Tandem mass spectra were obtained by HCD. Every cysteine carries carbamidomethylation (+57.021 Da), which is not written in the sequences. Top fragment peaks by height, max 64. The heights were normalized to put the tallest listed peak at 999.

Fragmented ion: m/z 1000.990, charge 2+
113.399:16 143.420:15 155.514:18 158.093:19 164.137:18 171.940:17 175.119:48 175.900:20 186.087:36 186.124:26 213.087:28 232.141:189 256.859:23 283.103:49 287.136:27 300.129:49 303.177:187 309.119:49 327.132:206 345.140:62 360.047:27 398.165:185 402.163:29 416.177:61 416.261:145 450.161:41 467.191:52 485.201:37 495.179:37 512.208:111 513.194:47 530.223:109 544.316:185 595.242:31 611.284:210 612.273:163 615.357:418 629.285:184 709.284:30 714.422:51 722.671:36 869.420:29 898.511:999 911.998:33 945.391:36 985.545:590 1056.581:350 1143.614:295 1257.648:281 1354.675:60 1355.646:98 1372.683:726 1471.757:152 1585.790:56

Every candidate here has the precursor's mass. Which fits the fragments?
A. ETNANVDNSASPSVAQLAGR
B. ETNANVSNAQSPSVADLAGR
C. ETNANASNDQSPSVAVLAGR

Best fit: A
Matched b and y ions by option: 20 for A, 11 for B and 9 for C.

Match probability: 99%
Ions assigned: 158.093 [y1-NH3], 175.119 [y1], 186.087 [internal-NA], 213.087 [b2-H2O], 232.141 [y2], 287.136 [internal-TNA], 300.129 [internal-NAN], 303.177 [y3], 327.132 [b3-H2O], 345.140 [b3], 398.165 [b4-H2O], 416.177 [b4], 416.261 [y4], 512.208 [b5-H2O], 513.194 [b5-NH3], 530.223 [b5], 544.316 [y5], 611.284 [b6-H2O], 615.357 [y6], 629.285 [b6], 714.422 [y7], 898.511 [y9], 945.391 [b9], 985.545 [y10], 1056.581 [y11], 1143.614 [y12], 1257.648 [y13], 1354.675 [y14-H2O], 1355.646 [y14-NH3], 1372.683 [y14], 1471.757 [y15], 1585.790 [y16]